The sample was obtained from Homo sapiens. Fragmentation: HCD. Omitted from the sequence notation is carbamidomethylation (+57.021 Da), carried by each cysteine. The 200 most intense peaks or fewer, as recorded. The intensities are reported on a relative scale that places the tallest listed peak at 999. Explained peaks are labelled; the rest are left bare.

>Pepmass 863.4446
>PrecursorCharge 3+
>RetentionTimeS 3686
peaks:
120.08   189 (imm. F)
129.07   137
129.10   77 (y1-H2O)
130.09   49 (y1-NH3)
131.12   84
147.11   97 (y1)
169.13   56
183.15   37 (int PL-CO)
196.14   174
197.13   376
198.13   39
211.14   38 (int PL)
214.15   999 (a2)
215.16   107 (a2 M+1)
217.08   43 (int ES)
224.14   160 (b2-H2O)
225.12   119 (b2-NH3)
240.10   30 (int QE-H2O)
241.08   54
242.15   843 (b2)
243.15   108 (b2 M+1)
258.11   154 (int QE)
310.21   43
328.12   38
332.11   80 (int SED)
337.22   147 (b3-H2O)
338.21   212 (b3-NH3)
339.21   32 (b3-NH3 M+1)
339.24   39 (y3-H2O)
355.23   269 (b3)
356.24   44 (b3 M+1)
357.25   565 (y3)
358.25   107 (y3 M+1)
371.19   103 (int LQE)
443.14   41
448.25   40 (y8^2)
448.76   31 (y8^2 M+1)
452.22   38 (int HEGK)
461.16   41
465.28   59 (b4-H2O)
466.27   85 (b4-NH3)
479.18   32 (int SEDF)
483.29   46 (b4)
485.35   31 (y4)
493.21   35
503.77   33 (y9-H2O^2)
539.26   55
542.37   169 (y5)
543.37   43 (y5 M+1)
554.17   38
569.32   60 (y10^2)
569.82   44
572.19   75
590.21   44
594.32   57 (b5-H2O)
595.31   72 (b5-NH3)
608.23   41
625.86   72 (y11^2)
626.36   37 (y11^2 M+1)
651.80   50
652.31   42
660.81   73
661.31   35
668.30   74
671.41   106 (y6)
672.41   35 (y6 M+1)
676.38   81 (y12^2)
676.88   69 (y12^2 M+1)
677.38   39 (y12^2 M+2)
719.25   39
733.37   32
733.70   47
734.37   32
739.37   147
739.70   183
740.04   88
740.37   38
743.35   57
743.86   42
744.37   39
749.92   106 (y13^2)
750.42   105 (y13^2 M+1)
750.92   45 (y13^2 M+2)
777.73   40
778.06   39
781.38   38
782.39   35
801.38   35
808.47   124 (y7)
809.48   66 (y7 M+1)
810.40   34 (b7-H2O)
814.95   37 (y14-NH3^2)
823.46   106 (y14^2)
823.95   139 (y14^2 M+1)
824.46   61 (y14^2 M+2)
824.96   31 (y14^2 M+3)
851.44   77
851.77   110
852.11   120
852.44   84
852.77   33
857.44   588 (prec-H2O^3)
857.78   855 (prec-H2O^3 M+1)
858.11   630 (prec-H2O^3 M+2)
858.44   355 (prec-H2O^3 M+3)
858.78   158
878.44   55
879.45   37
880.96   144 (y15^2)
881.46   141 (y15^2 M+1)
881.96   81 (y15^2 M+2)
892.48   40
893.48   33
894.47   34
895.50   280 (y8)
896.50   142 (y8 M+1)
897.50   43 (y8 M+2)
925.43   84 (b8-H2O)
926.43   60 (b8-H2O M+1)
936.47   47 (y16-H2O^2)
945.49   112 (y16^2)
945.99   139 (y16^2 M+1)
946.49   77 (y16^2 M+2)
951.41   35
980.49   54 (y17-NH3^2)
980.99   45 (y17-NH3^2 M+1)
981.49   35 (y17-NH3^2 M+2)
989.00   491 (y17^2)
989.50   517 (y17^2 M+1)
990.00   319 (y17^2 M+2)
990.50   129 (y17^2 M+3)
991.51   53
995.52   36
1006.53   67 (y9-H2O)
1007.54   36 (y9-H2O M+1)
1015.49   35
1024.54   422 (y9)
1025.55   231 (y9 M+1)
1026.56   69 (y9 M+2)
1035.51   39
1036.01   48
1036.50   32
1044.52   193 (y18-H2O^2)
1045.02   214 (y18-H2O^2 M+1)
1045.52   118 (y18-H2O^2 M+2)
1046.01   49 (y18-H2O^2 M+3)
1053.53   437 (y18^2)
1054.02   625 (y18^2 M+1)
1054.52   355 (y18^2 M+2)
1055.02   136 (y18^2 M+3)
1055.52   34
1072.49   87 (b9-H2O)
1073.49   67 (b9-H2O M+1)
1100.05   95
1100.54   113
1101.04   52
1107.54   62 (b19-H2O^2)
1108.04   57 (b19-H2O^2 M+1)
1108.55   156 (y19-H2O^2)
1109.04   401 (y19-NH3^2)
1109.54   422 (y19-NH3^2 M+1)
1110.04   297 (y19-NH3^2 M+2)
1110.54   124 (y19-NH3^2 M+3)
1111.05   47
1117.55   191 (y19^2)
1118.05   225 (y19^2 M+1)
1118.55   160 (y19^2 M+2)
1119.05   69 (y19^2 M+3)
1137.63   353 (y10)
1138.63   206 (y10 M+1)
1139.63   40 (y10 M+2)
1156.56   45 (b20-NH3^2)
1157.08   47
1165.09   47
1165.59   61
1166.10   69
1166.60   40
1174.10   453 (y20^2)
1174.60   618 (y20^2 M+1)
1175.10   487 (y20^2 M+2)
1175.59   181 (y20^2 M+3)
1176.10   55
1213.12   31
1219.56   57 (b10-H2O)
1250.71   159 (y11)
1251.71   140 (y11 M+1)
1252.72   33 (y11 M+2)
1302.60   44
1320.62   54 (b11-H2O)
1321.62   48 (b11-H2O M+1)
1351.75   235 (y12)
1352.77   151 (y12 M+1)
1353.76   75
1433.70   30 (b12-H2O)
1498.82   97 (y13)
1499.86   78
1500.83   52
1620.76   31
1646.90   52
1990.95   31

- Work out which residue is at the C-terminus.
  Lysine, symbol K.

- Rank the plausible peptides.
  QILQESEDFFTLIESHEGKPLK, 0.99

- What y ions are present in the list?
  y1, y3, y4, y5, y6, y7, y8, y9, y10, y11, y12, y13, y14, y15, y16, y17, y18, y19 and y20.

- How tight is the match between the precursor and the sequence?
  The computed m/z is 863.4463; the error is therefore -1.9 ppm.

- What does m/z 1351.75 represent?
  m/z 1351.75 corresponds to y12, i.e. the last 12 residues (TLIESHEGKPLK), charge 1+.